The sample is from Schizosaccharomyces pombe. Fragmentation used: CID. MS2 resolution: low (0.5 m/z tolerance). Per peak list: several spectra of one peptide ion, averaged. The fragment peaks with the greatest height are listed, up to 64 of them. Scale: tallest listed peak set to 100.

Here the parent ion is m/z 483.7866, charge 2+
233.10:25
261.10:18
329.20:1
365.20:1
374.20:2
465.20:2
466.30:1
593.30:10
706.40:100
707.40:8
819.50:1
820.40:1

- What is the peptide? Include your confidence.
  FIIDIFAK
Confidence: near certain, 99%
Alternative assignments: none close

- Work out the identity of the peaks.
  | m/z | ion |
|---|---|
| 706.40 | y6 |
| 233.10 | a2 |
| 261.10 | b2 |
| 593.30 | y5 |
| 707.40 | y6 iso1 |
| 374.20 | b3 |
| 819.50 | y7 |
| 365.20 | y3 |
| 820.40 | b7 |

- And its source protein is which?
  RNA-binding protein rnc1 (rnc1, O74919), residues 156 to 163.